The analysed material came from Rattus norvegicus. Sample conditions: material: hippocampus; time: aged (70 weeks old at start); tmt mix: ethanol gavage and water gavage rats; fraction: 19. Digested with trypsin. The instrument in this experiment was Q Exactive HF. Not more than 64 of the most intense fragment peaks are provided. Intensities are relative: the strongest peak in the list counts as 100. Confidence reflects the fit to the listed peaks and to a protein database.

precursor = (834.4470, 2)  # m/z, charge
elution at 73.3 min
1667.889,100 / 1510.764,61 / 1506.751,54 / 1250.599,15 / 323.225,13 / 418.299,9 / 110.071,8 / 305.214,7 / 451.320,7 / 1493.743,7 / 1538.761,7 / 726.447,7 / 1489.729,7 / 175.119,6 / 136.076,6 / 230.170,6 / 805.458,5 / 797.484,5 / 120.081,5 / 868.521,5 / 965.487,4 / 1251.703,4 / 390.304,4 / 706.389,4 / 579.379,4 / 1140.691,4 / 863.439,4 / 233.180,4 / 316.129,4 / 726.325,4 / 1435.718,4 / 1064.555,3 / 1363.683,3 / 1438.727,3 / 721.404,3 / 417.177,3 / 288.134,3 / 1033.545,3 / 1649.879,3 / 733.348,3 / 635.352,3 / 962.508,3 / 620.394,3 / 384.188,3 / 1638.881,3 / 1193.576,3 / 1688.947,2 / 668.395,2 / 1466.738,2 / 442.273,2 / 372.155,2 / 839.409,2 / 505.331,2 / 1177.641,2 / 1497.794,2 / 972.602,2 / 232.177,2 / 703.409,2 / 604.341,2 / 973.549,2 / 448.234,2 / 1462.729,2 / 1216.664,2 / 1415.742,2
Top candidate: (+304.21)-LGC(+57.02)AVC(+57.02)VLTGASR
Probability correct: 0.99
Not ruled out: none
Calculated monoisotopic mass: 1666.8819 Da | Precursor mass error: -1.5 ppm | Intensity explained: 39% | From protein: Sepiapterin reductase (Spr, P18297) | Precursor neutral mass: 1666.879 Da | Residues the ladder does not order: T9-S12
Matched peaks: 175.119 is y1 | 305.214 is tag ion | 390.304 is a1 | 418.299 is b1 | 604.341 is y6 | 635.352 is b3 | 703.409 is y7 | 706.389 is b4 | 805.458 is b5 | 863.439 is y8 | 962.508 is y9 | 965.487 is b6 | 1033.545 is y10 | 1064.555 is b7 | 1177.641 is b8 | 1193.576 is y11 | 1250.599 is y12 | 1667.889 is precursor